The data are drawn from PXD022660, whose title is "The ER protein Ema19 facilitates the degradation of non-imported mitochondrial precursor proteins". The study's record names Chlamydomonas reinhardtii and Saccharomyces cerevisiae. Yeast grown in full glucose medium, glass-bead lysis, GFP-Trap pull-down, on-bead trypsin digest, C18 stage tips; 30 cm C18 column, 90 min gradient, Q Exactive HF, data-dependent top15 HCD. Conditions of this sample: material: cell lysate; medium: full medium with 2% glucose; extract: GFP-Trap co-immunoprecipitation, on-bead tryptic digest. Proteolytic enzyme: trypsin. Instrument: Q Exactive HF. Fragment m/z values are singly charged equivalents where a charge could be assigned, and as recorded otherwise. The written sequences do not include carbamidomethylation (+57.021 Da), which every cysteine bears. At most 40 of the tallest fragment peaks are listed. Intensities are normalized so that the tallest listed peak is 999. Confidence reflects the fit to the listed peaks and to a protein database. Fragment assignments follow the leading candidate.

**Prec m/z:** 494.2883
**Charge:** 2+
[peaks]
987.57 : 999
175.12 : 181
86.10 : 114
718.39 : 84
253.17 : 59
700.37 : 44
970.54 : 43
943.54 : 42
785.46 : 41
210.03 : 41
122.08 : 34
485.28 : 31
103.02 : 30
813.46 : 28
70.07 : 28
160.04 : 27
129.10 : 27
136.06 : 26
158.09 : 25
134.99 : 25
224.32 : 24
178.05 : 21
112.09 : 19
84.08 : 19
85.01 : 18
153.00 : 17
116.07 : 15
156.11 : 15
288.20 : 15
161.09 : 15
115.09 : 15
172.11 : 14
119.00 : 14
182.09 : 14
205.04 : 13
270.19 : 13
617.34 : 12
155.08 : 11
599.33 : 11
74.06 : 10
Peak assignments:
mz,ion
175.12,y1 +R
288.20,y2 +I
617.34,y5 +NNT
718.39,y6 +T
270.19,b2 +LR
485.28,b4 +TN
599.33,b5 +N
700.37,b6 +T
813.46,b7 +I
158.09,y1-NH3
253.17,b2-NH3
785.46,a7
987.57,precursor
74.06,immonium T
86.10,immonium L/I
112.09,immonium R-NH3
Proposed peptide: LRTNNTIR - 99%
Intensity explained: 75%; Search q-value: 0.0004; Taxon: Saccharomyces cerevisiae